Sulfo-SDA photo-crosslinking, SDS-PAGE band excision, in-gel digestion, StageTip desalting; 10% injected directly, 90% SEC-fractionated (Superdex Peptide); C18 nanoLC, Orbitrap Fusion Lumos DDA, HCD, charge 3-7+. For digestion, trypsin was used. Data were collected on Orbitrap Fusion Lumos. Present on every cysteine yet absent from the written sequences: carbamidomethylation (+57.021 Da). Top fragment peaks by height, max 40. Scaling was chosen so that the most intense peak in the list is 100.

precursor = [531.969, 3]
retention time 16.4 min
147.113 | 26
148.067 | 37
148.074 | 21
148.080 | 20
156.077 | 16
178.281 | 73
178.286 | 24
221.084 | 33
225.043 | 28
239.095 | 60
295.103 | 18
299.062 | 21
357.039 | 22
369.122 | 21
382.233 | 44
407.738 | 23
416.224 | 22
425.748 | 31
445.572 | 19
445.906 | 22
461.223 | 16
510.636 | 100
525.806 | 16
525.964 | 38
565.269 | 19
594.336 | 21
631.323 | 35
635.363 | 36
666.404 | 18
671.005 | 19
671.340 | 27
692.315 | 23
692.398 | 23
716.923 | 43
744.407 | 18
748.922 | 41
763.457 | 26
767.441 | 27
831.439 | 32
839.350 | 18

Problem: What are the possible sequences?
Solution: PGNRPLKSLSHM(ox)LK [0.99]

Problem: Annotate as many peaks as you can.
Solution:
147.11 → y1 +K
631.32 → y5
744.41 → y6 +L
831.44 → y7 +S
416.22 → y7²⁺
748.92 → y13²⁺
635.36 → b6
763.46 → b7 +K
382.23 → b7²⁺
425.75 → b8²⁺ +S
525.81 → b10²⁺ +LS
594.34 → b11²⁺ +H
767.44 → y7-CH4SO
716.92 → y13-CH4SO²⁺
510.64 → parent-CH4SO³⁺
525.96 → parent-H2O³⁺

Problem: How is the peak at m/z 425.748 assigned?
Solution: At m/z 425.748 the ion is b8²⁺, which denotes the first 8 residues (PGNRPLKS), charge 2+.

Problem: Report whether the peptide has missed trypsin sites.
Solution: 1 in total, after K7.

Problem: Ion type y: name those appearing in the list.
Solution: y1, y5, y6, y7 and y13.

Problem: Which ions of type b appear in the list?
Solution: b6, b7, b8, b10 and b11.